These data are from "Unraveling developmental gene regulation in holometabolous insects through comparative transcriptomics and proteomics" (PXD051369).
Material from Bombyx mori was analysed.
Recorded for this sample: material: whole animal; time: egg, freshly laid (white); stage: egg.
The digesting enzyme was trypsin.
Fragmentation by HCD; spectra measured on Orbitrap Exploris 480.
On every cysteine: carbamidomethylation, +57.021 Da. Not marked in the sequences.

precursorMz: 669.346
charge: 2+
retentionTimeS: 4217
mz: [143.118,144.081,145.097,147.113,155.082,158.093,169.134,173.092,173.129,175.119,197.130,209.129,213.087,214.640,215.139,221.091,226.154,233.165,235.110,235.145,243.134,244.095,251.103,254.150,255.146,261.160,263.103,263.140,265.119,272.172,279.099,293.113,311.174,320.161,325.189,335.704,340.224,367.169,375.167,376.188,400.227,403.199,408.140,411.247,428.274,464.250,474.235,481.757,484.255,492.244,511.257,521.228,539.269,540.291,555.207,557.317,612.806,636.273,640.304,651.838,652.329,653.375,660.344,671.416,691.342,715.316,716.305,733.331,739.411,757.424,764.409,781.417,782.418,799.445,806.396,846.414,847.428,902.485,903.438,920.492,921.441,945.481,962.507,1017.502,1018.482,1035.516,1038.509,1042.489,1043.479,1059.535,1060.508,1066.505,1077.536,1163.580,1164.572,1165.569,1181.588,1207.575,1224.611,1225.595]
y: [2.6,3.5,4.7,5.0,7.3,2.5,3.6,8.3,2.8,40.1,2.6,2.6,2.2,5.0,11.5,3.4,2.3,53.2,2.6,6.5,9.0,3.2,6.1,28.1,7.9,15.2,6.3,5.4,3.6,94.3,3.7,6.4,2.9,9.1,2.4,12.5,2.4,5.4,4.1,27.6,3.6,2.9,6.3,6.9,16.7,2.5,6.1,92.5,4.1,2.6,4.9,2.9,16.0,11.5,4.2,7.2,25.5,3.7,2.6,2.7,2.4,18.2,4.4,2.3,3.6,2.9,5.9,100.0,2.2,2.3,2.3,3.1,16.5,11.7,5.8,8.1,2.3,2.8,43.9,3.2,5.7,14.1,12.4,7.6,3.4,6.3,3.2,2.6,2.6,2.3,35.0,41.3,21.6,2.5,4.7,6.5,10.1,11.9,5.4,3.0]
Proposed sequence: LFDYEIERPR
Conf.: 99%
PTMs: none
Chemical formula: C61H92N16O18
Share of listed intensity explained: 59%
Cleavages seen: 9 of 9
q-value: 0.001
Organism: Bombyx mori
Measured neutral mass: 1336.677 Da
Termini: one end was not made by the enzyme
Marked peaks:
y1-NH3: 158.093
y1: 175.119
EI-CO internal: 215.139
a2: 233.165
FD-CO internal: 235.110
EI internal: 243.134
DY-CO internal: 251.103
y2-NH3: 255.146
b2: 261.160
FD internal: 263.103
YE-CO internal: 265.119
y2: 272.172
DY internal: 279.099
YE internal: 293.113
y5++: 335.704
b3: 376.188
y6++: 400.227
DYE internal: 408.140
y3-NH3: 411.247
y3: 428.274
y7++: 481.757
DYEI internal: 521.228
y8++: 539.269
y4-NH3: 540.291
FDYE internal: 555.207
y4: 557.317
y9++: 612.806
y5-NH3: 653.375
precursor-H2O++: 660.344
y6-NH3: 782.418
y6: 799.445
y7-NH3: 945.481
y7: 962.507
y8-NH3: 1060.508
y8: 1077.536
b9: 1163.580
y9-NH3: 1207.575
y9: 1224.611